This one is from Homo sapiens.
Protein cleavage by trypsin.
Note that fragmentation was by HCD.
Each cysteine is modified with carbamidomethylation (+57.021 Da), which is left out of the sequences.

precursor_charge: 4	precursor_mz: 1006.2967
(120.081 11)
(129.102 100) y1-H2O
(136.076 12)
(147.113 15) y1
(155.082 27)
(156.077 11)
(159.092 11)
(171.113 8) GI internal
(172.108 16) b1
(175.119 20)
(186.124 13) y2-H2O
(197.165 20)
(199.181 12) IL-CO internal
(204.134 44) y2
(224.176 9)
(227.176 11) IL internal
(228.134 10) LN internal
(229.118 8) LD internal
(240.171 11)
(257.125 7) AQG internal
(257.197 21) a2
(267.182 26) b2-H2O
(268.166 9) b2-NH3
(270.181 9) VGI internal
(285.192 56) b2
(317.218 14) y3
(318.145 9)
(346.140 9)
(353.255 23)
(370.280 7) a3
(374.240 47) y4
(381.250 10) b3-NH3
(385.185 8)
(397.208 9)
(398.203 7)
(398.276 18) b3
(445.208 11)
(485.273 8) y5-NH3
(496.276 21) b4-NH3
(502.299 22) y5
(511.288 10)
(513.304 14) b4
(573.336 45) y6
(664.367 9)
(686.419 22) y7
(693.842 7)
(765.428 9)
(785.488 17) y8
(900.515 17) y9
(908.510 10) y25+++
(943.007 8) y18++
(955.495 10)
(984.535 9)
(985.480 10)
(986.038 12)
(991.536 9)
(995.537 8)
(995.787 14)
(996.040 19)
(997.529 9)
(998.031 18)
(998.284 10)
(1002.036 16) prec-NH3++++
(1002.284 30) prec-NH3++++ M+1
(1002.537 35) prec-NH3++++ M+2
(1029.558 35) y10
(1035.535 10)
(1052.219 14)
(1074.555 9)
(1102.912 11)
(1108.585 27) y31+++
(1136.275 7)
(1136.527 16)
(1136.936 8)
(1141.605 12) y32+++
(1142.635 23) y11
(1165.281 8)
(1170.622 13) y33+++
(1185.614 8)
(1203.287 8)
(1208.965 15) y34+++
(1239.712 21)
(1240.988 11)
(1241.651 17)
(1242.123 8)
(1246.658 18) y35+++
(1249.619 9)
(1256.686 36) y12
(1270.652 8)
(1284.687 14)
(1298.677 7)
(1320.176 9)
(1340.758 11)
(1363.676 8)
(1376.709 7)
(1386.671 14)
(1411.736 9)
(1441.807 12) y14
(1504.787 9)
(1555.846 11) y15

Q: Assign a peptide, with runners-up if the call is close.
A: {"[+43.0058]-KILDSVGIEADDDRLNKVISELNGKNIEDVIAQGIGK": "99%"}